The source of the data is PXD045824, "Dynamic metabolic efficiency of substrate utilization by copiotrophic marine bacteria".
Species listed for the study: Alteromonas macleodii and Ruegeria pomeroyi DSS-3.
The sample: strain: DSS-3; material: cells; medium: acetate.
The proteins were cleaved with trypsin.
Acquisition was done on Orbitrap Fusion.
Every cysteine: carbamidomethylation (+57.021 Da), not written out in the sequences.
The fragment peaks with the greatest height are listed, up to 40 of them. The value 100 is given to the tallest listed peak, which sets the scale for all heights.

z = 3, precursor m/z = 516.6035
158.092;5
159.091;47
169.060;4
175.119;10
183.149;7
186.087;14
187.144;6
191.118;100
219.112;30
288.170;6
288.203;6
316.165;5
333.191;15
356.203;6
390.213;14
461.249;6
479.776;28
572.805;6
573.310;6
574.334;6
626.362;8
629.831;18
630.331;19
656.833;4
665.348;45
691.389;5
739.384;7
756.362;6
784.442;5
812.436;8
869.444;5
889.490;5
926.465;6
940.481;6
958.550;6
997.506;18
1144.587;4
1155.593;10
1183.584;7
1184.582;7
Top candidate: AFANADLRDLAGWK
Match confidence: high, 99%
Formula: C70H106N20O20
Calculated mass: 1546.7892 Da
Mass error: -0.4 ppm
Matched intensity: 71%
Bonds covered: 8 of 13
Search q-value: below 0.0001
Precursor neutral mass: 1546.789 Da
Annotated peaks: int. AN-CO = 158.092, imm W = 159.091, int. AN = 186.087, a2 = 191.118, b2 = 219.112, y2-NH3 = 316.165, y2 = 333.191, y3 = 390.213, y4 = 461.249, y8++ = 479.776, y10++ = 572.805, y10++ M+1 = 573.310, y5 = 574.334, y11++ = 629.831, y11++ M+1 = 630.331, y12-NH3++ = 656.833, y12++ = 665.348, y8 = 958.550